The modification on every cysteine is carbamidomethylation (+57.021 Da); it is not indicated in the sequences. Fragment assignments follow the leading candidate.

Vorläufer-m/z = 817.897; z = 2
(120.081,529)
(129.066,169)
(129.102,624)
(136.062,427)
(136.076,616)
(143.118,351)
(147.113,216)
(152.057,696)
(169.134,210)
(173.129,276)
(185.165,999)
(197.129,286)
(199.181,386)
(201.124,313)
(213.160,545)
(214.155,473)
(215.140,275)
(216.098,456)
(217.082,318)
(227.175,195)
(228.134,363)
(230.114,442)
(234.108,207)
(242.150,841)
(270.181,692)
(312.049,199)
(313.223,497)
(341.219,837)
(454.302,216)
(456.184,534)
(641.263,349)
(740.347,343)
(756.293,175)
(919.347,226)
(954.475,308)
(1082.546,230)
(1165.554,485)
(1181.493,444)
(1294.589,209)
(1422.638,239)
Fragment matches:
a2	185.165
internal GAI	242.150
b4	341.219
b3	270.181
imm. Y	136.076
b2	213.160
y4	456.184
a4	313.223
y10	1181.493
internal VGA	228.134
y6	641.263
y13	1422.638
y8	919.347
b5	454.302
y7	756.293
Rank 1: LVGAIVYYDGQHNDA
Confidence: 0.99
Molecular formula: C73H107N19O24
Monoisotopic mass: 1633.7736 Da
Protein match: Glycerol-3-phosphate dehydrogenase, mitochondrial (Gpd2, Q64521)
Order not fixed by the main ion series: L1-V2, V6-Y7, G10-Q11, H12-A15

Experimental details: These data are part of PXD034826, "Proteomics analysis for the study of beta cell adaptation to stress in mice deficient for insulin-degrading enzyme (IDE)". Sample species: Mus musculus. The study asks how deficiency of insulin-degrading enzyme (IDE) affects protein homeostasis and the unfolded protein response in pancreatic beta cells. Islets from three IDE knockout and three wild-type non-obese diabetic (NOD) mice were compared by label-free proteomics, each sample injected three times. Protein cleavage by trypsin. The spectra were recorded on timsTOF. Multiply charged fragments may be listed at their singly charged m/z, since the data were charge-deconvoluted.